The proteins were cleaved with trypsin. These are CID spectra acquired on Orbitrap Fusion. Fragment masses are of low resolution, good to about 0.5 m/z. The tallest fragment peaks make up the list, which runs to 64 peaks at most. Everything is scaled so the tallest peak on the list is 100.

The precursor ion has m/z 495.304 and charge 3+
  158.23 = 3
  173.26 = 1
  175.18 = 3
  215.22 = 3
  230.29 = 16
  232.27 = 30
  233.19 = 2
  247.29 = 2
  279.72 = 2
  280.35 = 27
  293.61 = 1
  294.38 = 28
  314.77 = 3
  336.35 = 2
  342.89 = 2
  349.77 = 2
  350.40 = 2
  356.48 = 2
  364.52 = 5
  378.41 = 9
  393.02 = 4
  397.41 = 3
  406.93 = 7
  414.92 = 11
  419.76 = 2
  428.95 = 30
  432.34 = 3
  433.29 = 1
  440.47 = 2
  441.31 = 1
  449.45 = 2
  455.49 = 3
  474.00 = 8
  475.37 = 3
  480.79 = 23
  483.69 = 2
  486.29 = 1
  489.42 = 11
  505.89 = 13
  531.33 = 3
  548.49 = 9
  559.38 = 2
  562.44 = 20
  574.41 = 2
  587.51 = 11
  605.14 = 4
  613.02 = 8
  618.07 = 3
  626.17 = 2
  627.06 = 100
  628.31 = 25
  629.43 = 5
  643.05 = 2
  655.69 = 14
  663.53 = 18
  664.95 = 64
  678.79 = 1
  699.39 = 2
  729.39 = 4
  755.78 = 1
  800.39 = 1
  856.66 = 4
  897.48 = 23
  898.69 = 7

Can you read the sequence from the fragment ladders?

The precursor sits at m/z 495.304 with charge 3+, so the neutral mass is 1482.890 Da.

y series read C-terminus first; origin at water plus a proton (19.018):
y1 175.18: +156.16 = R
y2 232.27: +57.09 = G
y(n) 531.33: +299.06 = a gap (could be L/I + W, in either order)
y(n) 729.39: +198.06 = a gap (could be P + T, or V + V, in either order)
y(n) 800.39: +71.00 = A
y(n) 897.48: +97.09 = P
The gap from the last y ion to the whole peptide (MH+) is 586.42, which corresponds to K(+229.16) with the terminal +229.16

b-ion ladder, read starting at the N-terminus, from a single proton (1.007):
b1 587.51: +586.50 = K(+229.16) with the terminal +229.16
b(n) 856.66: +269.15 = a gap (could be L/I + R, in either order)

Given the precursor mass, the b ion at 856.66 and the y ion at 729.39 break bonds that are 101.15 apart: T
Given the precursor mass, the b ion at 856.66 and the y ion at 531.33 break bonds that are 96.91 apart: P

What the steps support is [TMT6plex]-K[TMT6plex]PATP[gap 299.06]GR; they leave the rest open.

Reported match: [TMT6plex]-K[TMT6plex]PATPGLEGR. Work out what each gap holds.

299.06 = GLE (calculated 299.148)
The whole peptide comes to 1482.892 Da, against 1482.890 measured.

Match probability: 99%
Peak labels: 175.18 is y1, 232.27 is y2, 531.33 is y5, 314.77 is y6^2, 729.39 is y7, 800.39 is y8, 897.48 is y9, 449.45 is y9^2, 587.51 is b1, 294.38 is b1^2, 378.41 is b3^2, 856.66 is b4, 428.95 is b4^2, 505.89 is b6^2, 562.44 is b7^2, 627.06 is b8^2, 655.69 is b9^2, 489.42 is precursor-H2O^3